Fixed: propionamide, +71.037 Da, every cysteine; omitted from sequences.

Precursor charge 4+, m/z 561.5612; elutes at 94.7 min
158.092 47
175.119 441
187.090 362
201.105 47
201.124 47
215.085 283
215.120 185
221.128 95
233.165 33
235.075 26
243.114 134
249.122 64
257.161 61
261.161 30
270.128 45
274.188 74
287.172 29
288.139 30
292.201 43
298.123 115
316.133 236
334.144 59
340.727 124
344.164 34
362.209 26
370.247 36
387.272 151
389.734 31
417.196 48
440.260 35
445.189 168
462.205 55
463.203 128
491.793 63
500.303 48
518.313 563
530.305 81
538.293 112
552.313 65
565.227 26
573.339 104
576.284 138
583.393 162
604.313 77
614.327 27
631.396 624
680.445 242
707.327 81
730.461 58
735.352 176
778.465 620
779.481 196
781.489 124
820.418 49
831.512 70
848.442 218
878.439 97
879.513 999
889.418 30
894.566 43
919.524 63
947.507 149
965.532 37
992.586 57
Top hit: M[Oxidation]SVQPTVSLGGFEITPPVVLR (0.85)
Mods: oxidation on M1
Molecular formula: C101H167N25O30S
Matched intensity: 20%
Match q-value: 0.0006
Protein: Nucleophosmin (NPM1, P06748)
Observed mass: 2242.216 Da
Peak labels: y1-17 (158.092), y1 (175.119), b2 (235.075), y5^2 (292.201), b3-18 (316.133), b3 (334.144), y6^2 (340.727), y3-17 (370.247), y3 (387.272), b4 (462.205), y5 (583.393), y6 (680.445), y7 (781.489)

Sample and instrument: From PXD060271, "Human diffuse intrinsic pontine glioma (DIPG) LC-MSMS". Organism of origin: Homo sapiens. The proteins had been digested by trypsin. Acquired on Q Exactive HF with HCD.